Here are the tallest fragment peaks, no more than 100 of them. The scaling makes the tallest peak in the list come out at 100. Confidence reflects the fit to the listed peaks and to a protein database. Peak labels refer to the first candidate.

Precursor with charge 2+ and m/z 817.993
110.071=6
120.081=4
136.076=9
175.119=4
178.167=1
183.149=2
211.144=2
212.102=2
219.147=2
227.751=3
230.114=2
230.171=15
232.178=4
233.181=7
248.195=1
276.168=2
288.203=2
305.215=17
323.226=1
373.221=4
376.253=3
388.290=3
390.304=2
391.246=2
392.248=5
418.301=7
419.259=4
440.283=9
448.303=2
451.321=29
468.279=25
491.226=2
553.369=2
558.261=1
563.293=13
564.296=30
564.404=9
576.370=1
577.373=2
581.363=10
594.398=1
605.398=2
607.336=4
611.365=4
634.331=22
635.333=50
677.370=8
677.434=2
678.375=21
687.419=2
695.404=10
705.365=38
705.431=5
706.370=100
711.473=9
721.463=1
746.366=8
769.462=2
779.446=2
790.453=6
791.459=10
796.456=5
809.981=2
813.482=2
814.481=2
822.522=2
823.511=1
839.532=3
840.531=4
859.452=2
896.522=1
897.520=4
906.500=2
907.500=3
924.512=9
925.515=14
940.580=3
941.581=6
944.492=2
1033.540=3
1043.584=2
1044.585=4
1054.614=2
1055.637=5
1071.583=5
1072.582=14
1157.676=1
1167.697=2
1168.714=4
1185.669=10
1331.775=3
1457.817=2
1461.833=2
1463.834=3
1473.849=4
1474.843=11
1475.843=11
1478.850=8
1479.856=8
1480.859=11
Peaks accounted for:
ion	m/z
y1	451.321
y2	564.404
y3	711.473
y4	839.532
y5	940.580
y6	1054.614
y7	1167.697
b1	468.279
b2	581.363
b3	695.404
b4	796.456
b5	924.512
b6	1071.583
b3-NH3	678.375
b5-H2O	906.500
a1	440.283
a2	553.369
a5	896.522
a6	1043.584
internal NTQF	491.226
imm(F)	120.081
imm(Y)	136.076
intact tag	305.215
y4 iso1	840.531
Candidate: (tmtpro)-YLNTQFIK(tmtpro) (prob. 99%)
Mods: a TMTpro tag on the N-terminus and a TMTpro tag on K8; Molecular formula: C65[13C]14H125N13[15N]4O19; Theoretical neutral mass: 1633.9689 Da; Matched intensity: 26%; Backbone bonds with an ion: 7 of 7; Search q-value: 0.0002; Residues the ladder does not order: none

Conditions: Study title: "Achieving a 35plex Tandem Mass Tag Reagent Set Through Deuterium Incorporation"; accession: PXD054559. Sample organism: Homo sapiens. Experimental condition: material: cells. Cleaved with trypsin. Note that fragmentation was by HCD.